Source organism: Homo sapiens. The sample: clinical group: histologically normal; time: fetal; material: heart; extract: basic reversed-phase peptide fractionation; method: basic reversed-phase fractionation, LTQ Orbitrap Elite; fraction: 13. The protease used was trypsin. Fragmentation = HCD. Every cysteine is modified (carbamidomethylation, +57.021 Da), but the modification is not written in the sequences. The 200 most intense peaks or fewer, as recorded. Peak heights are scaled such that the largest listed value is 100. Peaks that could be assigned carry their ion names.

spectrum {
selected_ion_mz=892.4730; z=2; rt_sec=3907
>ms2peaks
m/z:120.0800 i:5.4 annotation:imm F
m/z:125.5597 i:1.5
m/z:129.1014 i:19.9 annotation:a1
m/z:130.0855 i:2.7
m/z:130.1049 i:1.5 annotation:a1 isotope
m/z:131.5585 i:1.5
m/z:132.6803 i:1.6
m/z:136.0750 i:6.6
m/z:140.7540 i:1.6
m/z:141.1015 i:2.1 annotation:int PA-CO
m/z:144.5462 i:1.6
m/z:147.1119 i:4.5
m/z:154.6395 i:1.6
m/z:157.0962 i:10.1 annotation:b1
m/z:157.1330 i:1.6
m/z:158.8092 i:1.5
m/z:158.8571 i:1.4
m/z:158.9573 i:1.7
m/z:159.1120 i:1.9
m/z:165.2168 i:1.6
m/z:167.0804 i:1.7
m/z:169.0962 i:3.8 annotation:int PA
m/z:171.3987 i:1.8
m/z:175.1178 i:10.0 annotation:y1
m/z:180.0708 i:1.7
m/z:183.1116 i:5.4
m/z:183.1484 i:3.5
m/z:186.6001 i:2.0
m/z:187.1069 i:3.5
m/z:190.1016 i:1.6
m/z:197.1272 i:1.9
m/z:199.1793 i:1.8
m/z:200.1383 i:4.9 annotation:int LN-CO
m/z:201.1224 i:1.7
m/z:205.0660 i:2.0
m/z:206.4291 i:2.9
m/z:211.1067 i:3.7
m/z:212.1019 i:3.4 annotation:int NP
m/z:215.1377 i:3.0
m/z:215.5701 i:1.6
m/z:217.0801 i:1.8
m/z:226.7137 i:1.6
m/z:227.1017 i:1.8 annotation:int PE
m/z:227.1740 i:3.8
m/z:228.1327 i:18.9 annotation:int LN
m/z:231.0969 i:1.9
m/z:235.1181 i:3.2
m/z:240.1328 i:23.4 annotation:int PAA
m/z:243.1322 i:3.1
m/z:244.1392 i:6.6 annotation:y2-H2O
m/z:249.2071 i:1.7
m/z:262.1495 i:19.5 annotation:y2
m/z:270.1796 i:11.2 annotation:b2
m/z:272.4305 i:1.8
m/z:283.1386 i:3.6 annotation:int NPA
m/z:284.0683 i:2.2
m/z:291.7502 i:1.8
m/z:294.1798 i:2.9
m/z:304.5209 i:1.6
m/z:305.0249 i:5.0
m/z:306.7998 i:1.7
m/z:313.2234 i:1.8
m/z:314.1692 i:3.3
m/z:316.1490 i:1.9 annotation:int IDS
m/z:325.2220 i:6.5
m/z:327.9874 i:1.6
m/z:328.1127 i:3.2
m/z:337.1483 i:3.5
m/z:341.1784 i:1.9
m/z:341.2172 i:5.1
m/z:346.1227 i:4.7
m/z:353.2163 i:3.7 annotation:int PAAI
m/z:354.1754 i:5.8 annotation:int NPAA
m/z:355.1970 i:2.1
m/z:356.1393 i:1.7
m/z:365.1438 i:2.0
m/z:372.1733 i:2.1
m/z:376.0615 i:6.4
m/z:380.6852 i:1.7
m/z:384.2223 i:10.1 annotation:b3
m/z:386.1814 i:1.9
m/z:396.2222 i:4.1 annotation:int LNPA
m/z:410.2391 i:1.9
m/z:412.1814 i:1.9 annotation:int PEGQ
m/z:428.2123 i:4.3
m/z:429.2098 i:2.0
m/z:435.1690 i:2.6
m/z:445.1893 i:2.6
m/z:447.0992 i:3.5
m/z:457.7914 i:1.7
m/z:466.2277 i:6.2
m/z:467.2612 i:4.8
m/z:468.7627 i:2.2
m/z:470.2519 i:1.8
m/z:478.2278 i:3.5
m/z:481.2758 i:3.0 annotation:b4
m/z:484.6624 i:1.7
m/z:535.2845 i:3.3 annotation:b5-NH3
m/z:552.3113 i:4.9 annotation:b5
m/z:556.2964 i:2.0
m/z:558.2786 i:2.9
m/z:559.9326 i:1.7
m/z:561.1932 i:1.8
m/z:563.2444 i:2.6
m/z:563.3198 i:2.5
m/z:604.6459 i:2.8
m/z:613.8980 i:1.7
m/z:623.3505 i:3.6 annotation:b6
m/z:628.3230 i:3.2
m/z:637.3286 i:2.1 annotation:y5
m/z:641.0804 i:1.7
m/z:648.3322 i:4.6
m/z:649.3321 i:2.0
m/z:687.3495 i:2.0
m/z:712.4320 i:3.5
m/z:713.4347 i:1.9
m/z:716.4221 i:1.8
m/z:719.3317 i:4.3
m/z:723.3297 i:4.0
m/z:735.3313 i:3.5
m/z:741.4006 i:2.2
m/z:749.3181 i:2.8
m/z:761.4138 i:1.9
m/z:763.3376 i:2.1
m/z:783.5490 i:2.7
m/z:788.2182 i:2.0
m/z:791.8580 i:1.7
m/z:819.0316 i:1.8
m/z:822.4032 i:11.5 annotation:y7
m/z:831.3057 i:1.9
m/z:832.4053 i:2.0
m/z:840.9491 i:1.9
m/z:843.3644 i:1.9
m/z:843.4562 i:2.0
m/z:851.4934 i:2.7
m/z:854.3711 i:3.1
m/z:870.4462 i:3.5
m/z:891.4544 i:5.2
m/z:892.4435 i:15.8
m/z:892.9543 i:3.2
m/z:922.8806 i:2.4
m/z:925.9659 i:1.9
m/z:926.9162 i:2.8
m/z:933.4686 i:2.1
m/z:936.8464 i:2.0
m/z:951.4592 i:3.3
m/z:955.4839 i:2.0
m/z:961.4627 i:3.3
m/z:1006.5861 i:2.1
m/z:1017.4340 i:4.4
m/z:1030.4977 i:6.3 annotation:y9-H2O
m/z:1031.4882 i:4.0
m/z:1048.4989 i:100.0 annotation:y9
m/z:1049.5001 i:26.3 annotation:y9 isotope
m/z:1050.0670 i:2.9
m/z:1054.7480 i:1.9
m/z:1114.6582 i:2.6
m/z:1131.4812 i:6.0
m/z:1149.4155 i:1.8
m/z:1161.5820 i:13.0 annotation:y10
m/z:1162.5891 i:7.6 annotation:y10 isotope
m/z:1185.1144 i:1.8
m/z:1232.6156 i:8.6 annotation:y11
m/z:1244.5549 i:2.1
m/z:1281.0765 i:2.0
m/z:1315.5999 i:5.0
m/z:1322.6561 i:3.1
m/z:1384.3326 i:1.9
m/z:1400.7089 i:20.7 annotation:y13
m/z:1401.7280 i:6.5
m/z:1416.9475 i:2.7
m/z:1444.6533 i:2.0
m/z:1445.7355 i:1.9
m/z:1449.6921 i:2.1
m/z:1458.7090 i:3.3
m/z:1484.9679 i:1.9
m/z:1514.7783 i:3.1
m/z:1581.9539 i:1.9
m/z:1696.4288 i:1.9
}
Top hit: [Carbamyl]-ILNPAAIPEGQFIDSR
Assignment confidence: 99%
Mods: carbamylation on the N-terminus
Mass error: +2.8 ppm
From protein: Myosin-7 (MYH7, P12883)
Residues: 724-739
Taxon: Homo sapiens